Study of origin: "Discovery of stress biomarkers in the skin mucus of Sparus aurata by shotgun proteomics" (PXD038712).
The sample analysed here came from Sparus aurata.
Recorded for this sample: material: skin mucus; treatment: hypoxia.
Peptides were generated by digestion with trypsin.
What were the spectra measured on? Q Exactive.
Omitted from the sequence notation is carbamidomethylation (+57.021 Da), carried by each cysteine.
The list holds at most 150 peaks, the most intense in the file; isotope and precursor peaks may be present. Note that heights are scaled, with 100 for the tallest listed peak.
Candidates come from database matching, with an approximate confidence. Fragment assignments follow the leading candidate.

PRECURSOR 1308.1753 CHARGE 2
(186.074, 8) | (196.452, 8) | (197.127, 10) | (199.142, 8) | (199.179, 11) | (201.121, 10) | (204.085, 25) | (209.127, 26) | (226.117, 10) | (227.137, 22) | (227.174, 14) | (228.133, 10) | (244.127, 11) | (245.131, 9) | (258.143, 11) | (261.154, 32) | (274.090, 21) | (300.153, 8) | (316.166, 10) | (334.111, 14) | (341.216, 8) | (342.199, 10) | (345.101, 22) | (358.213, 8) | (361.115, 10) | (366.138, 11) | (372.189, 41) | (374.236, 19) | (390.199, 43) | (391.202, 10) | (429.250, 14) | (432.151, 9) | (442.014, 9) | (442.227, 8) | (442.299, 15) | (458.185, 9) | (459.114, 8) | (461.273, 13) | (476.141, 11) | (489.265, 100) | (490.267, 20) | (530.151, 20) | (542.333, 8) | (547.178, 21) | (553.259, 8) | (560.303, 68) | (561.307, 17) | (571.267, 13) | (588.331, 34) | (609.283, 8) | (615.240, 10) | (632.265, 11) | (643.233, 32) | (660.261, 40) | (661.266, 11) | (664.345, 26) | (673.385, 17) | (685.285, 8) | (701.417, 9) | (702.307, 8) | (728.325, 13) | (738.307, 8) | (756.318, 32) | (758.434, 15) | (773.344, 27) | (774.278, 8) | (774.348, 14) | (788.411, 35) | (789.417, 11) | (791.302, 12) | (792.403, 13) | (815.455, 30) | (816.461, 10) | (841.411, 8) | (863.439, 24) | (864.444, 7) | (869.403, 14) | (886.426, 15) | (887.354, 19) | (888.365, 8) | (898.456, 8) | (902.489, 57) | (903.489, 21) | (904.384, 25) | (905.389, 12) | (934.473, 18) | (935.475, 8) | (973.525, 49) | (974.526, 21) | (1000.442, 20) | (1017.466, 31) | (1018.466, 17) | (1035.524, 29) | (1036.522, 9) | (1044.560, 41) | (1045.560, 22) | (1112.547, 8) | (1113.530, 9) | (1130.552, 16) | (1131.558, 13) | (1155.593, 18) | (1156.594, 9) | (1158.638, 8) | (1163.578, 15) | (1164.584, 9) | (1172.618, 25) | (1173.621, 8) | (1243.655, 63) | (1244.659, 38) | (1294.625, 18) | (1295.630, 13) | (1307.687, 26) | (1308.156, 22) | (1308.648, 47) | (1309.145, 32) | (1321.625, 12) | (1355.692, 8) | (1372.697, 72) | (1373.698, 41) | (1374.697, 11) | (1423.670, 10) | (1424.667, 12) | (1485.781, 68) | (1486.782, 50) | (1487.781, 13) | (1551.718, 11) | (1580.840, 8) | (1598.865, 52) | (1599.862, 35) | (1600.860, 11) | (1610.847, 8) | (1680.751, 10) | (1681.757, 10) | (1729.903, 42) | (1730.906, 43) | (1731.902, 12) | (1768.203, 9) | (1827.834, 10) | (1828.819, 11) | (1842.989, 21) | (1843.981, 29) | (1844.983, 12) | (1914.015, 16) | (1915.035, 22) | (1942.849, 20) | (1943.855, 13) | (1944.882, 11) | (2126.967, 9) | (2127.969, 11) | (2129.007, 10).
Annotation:
261.154: y2+ +NK
374.236: y3+ +L
489.265: y4+ +D
588.331: y5+ +V
701.417: y6+ +I
758.434: y7+ +G
815.455: y8+ +G
902.489: y9+ +S
973.525: y10+ +A
1044.560: y11+ +A
1172.618: y12+ +Q
1485.781: y15+ +LEA
1598.865: y16+ +L
1729.903: y17+ +M
1842.989: y18+ +L
1914.015: y19+ +A
227.174: b2+ +LI
342.199: b3+ +D
571.267: b5+ +ND
702.307: b6+ +M
773.344: b7+ +A
886.426: b8+ +L
1017.466: b9+ +M
1130.552: b10+ +L
244.127: y2-NH3+
1155.593: y12-NH3+
1580.840: y16-H2O+
553.259: b5-H2O+
685.285: b6-NH3+
756.318: b7-NH3+
869.403: b8-NH3+
1000.442: b9-NH3+
1112.547: b10-H2O+
1113.530: b10-NH3+
199.179: a2+
228.133: int LN
245.131: int LM
316.166: int MAL
345.101: int DND
358.213: int LML
361.115: int NDM
429.250: int ALML
432.151: int NDMA
442.227: int LEAQ
458.185: int IDND
476.141: int DNDM
490.267: y4+ 13C
774.348: b7+ 13C
816.461: y8+ 13C
903.489: y9+ 13C
974.526: y10+ 13C
1018.466: b9+ 13C
1045.560: y11+ 13C
1131.558: b10+ 13C
1156.594: y12-NH3+ 13C
1173.621: y12+ 13C
1486.782: y15+ 13C
1487.781: y15+ 13C2
1599.862: y16+ 13C
1600.860: y16+ 13C2
1730.906: y17+ 13C
1731.902: y17+ 13C2
1843.981: y18+ 13C
1844.983: y18+ 13C2
Proposed peptide: LIDNDMALMLLEAQAASGGIVDLNK [0.99]
Modified residues: none
Molecular formula: C112H191N29O38S2
Monoisotopic mass: 2614.3346 Da
Mass error: +0.5 ppm
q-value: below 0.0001
Source protein: Envoplakin-like (LOC115575925, A0A671U1Y1)
Protein's organism: Sparus aurata
Measured neutral mass: 2614.336 Da